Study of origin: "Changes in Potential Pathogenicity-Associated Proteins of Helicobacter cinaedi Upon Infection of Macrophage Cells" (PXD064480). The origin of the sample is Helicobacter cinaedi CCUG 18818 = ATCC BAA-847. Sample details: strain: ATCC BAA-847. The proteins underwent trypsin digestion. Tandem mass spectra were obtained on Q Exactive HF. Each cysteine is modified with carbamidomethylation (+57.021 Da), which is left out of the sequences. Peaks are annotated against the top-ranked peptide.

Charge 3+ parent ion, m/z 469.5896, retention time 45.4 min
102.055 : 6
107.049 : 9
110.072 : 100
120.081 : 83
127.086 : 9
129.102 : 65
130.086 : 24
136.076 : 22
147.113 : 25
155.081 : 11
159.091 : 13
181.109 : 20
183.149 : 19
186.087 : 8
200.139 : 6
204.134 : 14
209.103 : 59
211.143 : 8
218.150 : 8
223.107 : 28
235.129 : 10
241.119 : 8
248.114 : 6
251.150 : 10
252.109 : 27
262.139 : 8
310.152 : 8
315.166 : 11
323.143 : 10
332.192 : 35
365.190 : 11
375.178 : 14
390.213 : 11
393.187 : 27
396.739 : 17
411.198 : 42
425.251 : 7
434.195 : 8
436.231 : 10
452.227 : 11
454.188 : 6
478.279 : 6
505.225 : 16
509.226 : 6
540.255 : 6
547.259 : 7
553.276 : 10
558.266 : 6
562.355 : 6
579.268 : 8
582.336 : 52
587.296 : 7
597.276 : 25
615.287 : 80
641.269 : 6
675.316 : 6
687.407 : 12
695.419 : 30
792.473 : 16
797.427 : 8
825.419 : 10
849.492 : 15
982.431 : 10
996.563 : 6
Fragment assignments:
110.07  H immonium
120.08  F immonium
127.09  GP-28 internal
129.10  y(1)-18
130.09  y(1)-17
147.11  y(1)
155.08  GP internal
181.11  a(2)
183.15  PL-28 internal
186.09  NA internal
200.14  y(2)-18
209.10  b(2)
211.14  PL internal
218.15  y(2)
235.13  y(4)^2
251.15  IH internal
252.11  HN internal
310.15  b(3)
315.17  y(3)-17
332.19  y(3)
365.19  IHN internal
393.19  b(4)-18
396.74  y(7)^2
411.20  b(4)
425.25  y(8)^2
436.23  IHNA internal
452.23  y(4)-17
478.28  LIHN internal
540.26  b(5)-18
558.27  b(5)
582.34  y(5)
587.30  a(6)
597.28  b(6)-18
615.29  b(6)
695.42  y(6)
792.47  y(7)
797.43  a(8)
825.42  b(8)
849.49  y(8)
996.56  y(9)
Sequence: HATTFGPLIHNAK
Confidence: 99%
Error: +0.2 ppm
Explained intensity: 79%
Bond coverage: 11 of 12
From protein: 4-hydroxy-3-methylbut-2-enyl diphosphate reductase (ispH, A0AAI8MLJ8)
Species: Helicobacter cinaedi
Residues the ladder does not order: H1-A2